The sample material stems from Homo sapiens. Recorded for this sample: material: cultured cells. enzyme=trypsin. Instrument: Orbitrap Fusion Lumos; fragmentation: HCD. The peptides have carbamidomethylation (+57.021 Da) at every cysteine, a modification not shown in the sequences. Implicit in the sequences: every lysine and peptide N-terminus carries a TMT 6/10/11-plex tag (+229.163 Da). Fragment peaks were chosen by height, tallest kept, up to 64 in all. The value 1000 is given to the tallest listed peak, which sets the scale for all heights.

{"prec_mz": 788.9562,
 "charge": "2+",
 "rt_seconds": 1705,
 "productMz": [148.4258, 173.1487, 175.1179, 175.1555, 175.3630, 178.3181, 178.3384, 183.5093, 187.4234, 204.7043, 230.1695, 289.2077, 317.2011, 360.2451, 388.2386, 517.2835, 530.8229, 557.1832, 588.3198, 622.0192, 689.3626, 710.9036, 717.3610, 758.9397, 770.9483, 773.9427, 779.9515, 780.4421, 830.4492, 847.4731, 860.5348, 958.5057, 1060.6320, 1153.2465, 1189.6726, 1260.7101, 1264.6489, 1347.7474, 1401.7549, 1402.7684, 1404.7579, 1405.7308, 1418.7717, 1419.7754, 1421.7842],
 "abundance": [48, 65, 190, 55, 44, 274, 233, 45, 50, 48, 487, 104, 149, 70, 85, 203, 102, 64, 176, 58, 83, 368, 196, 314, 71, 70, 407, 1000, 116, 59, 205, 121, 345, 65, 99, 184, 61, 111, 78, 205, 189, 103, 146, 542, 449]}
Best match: SAEAELQSKR, 0.99
Mods: only the fixed ones; Calculated monoisotopic mass: 1575.8986 Da; Precursor mass error: -0.5 ppm; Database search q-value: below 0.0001; From protein: Plectin (PLEC, Q15149); Location: 1710-1719; Taxon: Homo sapiens
Matched peaks: y1 (175.12), intact tag (230.17), a1 (289.21), b1 (317.20), a2 (360.25), b2 (388.24), b3 (517.28), y7++ (530.82), b4 (588.32), a5 (689.36), b5 (717.36), prec-H2O++ (779.95), prec-NH3++ (780.44), b6 (830.45), b7 (958.51), y7 (1060.63), y8 (1189.67), y9 (1260.71)